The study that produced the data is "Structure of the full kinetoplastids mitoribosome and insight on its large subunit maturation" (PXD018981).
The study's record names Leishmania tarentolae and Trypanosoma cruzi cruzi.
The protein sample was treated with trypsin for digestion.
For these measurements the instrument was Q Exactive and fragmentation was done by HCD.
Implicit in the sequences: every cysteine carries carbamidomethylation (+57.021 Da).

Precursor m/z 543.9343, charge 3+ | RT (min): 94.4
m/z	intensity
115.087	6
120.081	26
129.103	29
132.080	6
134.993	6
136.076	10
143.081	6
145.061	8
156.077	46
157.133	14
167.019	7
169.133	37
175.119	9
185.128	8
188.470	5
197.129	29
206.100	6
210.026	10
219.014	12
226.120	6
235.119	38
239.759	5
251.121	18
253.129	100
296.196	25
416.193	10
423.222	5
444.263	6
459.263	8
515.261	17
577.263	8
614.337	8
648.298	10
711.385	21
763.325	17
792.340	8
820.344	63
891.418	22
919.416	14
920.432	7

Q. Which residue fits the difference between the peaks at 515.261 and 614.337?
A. That is a gap of 99.076, so it matches valine (V) (residue mass 99.068).

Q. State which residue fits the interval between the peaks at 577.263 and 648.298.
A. For a gap of 71.035, the match is alanine (A), with residue mass 71.037.

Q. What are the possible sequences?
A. {"RTMMGAN[+0.9840]GVPVVYPH": 0.99}

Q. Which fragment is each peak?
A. imm Y = 136.076; y1 = 156.077; internal VP-CO = 169.133; internal VP = 197.129; y2-H2O = 235.119; y2 = 253.129; internal VPV = 296.196; y3 = 416.193; internal PVVY = 459.263; y4 = 515.261; b5 = 577.263; y5 = 614.337; b6 = 648.298; y6 = 711.385; b7 = 763.325; b8 = 820.344; a9 = 891.418; b9 = 919.416

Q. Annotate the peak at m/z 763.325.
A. The peak at m/z 763.325 is the ion b7, which here means the first 7 residues (RTMMGAN), charge 1+.